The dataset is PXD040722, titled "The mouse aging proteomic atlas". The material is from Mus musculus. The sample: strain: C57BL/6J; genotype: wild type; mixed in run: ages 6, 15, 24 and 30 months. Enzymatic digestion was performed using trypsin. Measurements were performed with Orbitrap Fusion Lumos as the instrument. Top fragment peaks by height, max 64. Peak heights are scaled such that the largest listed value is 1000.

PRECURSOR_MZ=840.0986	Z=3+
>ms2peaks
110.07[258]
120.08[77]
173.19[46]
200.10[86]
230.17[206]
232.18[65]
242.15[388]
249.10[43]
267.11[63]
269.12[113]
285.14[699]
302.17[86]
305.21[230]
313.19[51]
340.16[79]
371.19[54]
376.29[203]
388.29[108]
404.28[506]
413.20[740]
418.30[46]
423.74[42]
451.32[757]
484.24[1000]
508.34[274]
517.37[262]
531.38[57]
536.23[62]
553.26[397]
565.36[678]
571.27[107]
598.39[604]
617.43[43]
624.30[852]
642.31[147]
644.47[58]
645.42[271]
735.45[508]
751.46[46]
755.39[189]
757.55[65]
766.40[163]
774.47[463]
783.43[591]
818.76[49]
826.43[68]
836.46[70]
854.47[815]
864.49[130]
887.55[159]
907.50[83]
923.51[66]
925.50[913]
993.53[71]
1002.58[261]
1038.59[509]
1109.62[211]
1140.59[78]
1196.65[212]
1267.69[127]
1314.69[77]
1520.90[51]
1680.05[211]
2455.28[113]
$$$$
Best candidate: [TMTpro]-VLQELDM[Oxidation]NDFEEHFK[TMTpro]
Assignment confidence: 99%
Close rivals: -
Modifications: a TMTpro tag on the N-terminus, oxidation on M7 and a TMTpro tag on K15 | Molecular formula: C100[13C]14H174N22[15N]4O35S | Precursor mass error: +1.3 ppm | Intensity explained: 32% | Bonds covered: 12 of 14 | Organism: Mus musculus | Observed mass: 2517.274 Da | Order not fixed by the main ion series: M7-D9
Fragment annotation: immonium H = 110.07; immonium F = 120.08; intact tag = 305.21; LQE internal = 371.19; a1 = 376.29; b1 = 404.28; y4-H2O^2 = 423.74; y1 = 451.32; b2 = 517.37; y2 = 598.39; a3 = 617.43; b3 = 645.42; y3 = 735.45; b4 = 774.47; precursor-CH4SO^3 = 818.76; y4 = 864.49; b5 = 887.55; y5 = 993.53; b6 = 1002.58; y6 = 1140.59; b9-CH4SO = 1314.69